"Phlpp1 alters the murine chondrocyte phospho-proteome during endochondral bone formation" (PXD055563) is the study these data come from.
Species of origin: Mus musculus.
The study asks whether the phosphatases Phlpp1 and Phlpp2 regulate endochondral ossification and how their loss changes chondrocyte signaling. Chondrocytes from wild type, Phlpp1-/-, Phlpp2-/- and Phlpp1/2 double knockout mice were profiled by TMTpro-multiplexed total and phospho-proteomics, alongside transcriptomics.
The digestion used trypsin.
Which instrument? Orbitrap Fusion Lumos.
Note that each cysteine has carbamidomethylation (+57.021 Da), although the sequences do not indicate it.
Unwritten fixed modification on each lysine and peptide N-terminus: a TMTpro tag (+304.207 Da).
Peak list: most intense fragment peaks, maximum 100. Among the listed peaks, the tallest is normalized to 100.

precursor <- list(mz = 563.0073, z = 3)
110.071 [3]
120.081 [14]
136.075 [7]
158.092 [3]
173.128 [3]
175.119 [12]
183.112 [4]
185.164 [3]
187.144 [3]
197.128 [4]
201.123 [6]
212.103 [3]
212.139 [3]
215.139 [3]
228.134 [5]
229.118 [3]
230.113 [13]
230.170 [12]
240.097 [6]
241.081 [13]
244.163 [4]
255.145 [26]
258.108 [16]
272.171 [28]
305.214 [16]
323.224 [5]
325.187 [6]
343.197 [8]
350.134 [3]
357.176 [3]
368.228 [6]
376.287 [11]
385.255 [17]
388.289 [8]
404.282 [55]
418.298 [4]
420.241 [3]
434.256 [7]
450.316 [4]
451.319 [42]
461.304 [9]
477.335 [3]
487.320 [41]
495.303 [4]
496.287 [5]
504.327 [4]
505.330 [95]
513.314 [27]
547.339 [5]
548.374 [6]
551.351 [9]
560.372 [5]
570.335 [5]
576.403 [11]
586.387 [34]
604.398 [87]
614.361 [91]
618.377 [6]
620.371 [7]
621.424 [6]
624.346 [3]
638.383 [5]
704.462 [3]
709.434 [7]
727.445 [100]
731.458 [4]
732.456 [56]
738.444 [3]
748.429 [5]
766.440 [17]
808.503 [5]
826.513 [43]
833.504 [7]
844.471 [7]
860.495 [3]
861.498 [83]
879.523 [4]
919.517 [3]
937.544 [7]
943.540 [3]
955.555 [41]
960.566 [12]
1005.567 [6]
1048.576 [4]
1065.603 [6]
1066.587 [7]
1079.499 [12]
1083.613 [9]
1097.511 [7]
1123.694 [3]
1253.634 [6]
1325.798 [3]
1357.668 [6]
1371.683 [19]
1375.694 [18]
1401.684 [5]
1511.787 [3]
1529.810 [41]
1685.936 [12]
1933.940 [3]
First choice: VTVQEVLTQLPR - 99%
PTMs: only the fixed ones | Monoisotopic mass: 1686.0001 Da | Precursor error: +0.0 ppm | Bonds covered: 11 of 11 | Source protein: Focadhesin (Focad, A2AKG8)
Matched peaks: y6 at 727.445 | b2 at 505.330 | y5 at 614.361 | b3 at 604.398 | b5 at 861.498 | b4 at 732.456 | b1 at 404.282 | y7 at 826.513 | b2-H2O at 487.320 | y8 at 955.555 | b3-H2O at 586.387 | y2 at 272.171 | y4 at 513.314 | y2-NH3 at 255.145 | y3 at 385.255 | whole tag at 305.214 | int QE at 258.108 | int TQ at 230.113 | b6 at 960.566 | y1 at 175.119 | a3 at 576.403 | a1 at 376.287 | y9 at 1083.613 | int LTQ at 343.197 | y8-H2O at 937.544 | y9-NH3 at 1066.587 | a5 at 833.504 | b5-NH3 at 844.471 | y6-H2O at 709.434 | int LTQ-H2O at 325.187 | y3-NH3 at 368.228 | y9-H2O at 1065.603 | int TV at 201.123 | int QE-H2O at 240.097 | y4-NH3 at 496.287 | int VQ at 228.134 | y7-H2O at 808.503 | int LT-H2O at 197.128 | y4-H2O at 495.303 | int TV-H2O at 183.112 | a4 at 704.462 | int TQ-H2O at 212.103 | int LT at 215.139 | int LT-CO at 187.144 | int VQE at 357.176 | int EV at 229.118 | a2 at 477.335 | y1-NH3 at 158.092 | b6-NH3 at 943.540 | int TV-CO at 173.128